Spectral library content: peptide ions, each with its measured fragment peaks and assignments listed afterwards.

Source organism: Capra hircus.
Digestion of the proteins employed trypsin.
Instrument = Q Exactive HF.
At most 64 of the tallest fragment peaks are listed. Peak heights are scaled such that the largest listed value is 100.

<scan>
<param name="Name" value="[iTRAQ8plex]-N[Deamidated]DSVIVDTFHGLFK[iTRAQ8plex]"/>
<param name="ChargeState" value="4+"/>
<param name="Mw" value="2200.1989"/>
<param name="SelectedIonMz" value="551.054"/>
<mz>101.946 110.071 129.102 130.358 139.087 141.093 145.100 147.109 149.117 153.108 171.232 171.268 171.323 171.353 171.369 175.119 185.165 195.088 201.182 203.184 205.190 219.192 221.194 223.201 227.430 285.134 305.209 316.992 418.294 420.236 451.314 452.274 453.278 492.779 523.298 535.258 565.359 594.304 598.384 604.286 622.295 684.376 693.366 703.348 711.474 721.368 768.494 905.553</mz>
<i>6 100 9 6 13 16 14 21 15 19 11 7 9 7 10 10 14 11 33 29 14 29 22 14 35 10 22 6 9 38 42 12 25 11 7 42 9 8 16 27 66 8 17 16 12 31 33 9</i>
<ann>"" "H immonium" "" "" "" "" "" "" "" "" "" "" "" "" "" "" "" "internal HG" "" "" "" "" "" "" "" "internal FH" "tag ion" "" "" "b1" "y1" "" "y5^2" "" "" "b2" "" "a3" "y2" "b3-H2O" "b3" "y9^2" "a4" "b4-H2O" "y3" "b4" "y4" "y5"</ann>
</scan>
Assignment confidence: very high, 99%

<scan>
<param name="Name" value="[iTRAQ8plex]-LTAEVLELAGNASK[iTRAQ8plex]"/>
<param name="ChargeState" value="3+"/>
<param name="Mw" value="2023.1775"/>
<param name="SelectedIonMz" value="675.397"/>
<mz>101.071 102.055 110.071 129.066 136.076 139.087 141.092 145.100 147.110 157.134 158.093 159.104 163.111 172.072 175.119 185.129 191.106 197.129 201.087 201.183 203.183 205.190 213.160 215.140 219.193 221.194 223.201 227.424 243.109 243.135 286.686 295.691 305.207 318.158 323.222 342.201 344.199 360.212 376.246 390.295 409.746 418.291 451.314 466.290 475.312 501.328 519.340 530.811 538.344 578.325 590.379 609.378 691.423 718.411 719.419 723.425 763.422 780.445 790.486 818.487 834.463 851.486 931.572 1060.612</mz>
<i>5 30 30 5 7 5 19 8 30 4 5 9 4 6 6 4 7 3 7 12 35 5 4 10 10 31 6 15 6 17 5 5 18 4 4 4 5 12 5 5 14 32 33 6 4 7 10 4 33 6 17 14 8 4 100 10 8 20 7 88 6 10 24 33</i>
<ann>"internal AG-CO" "E immonium" "" "internal AG" "" "" "" "" "" "internal LA-CO" "" "" "" "internal GN" "" "internal LA" "" "" "internal AE" "" "" "" "internal VL" "" "" "" "" "" "internal AGN" "" "" "" "" "" "" "internal EVL" "" "" "" "a1" "" "b1" "y1" "" "" "b2-H2O" "b2" "" "y2" "" "b3" "y3" "a4" "" "b4" "y4" "y5-NH3" "y5" "" "b5" "y6-NH3" "y6" "b6" "b7"</ann>
</scan>
Assignment confidence: very high, 99%

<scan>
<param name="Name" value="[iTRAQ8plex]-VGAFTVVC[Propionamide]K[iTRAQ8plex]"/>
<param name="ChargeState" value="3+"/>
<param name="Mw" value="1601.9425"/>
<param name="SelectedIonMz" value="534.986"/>
<mz>104.016 129.102 130.032 139.087 141.091 141.103 143.106 145.100 147.059 147.109 149.117 153.108 159.104 163.112 171.149 173.128 201.182 203.184 205.190 213.116 215.123 219.193 221.194 223.201 227.412 231.114 233.133 246.128 249.125 266.672 302.151 304.223 305.208 313.185 359.170 376.282 381.724 390.730 403.277 404.277 405.172 407.178 417.262 418.291 451.314 461.299 504.340 505.324 531.332 532.335 624.359 625.360 651.407 678.405 679.403 724.427 736.427 752.455 762.440 780.450 823.496 851.525 861.503 879.519</mz>
<i>30 7 18 6 11 7 3 11 23 25 6 6 5 4 6 9 28 24 11 4 4 22 21 9 4 21 4 7 6 5 7 3 23 12 6 8 11 9 4 57 5 4 10 4 56 55 24 20 6 100 4 55 14 4 47 26 15 6 64 35 4 4 8 10</i>
<ann>"" "" "" "" "" "" "" "" "" "" "" "" "" "" "" "" "" "" "" "" "" "" "" "" "" "" "" "" "" "" "" "" "tag ion" "y2^2" "" "a1" "" "" "" "b1" "" "" "" "" "y1" "b2" "a3" "" "" "b3" "" "y2" "a4" "" "b4" "y3" "" "a5" "b5-H2O" "b5" "y4" "a6" "b6-H2O" "b6"</ann>
</scan>
Assignment confidence: high, 90%